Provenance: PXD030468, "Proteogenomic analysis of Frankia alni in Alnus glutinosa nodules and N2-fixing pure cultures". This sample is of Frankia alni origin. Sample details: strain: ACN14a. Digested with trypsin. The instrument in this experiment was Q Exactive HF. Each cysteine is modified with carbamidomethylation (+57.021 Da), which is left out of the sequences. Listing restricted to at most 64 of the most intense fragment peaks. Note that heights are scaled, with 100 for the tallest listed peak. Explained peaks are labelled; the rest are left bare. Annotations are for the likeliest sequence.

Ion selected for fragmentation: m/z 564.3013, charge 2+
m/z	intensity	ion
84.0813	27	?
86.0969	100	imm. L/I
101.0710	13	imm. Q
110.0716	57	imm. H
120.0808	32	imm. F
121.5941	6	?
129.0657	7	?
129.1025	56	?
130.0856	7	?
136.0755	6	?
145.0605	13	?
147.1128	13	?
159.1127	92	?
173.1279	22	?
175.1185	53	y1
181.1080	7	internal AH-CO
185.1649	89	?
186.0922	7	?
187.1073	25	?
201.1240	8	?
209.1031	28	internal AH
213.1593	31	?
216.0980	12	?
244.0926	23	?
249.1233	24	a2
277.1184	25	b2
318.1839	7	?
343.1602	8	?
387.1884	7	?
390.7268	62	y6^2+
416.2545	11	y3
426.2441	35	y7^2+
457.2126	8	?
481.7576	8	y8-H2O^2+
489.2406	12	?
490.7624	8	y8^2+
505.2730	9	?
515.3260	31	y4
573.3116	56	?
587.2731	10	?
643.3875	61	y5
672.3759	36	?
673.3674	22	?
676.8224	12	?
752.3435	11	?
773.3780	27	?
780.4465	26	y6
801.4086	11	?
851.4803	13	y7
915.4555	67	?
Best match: FEAHQVQIR (confidence 0.99)
Mods: none
Chemical formula: C50H78N16O14
Cleavages seen: 7 of 8
Organism: Frankia alni
Residues whose order the peaks leave open: Q7-I8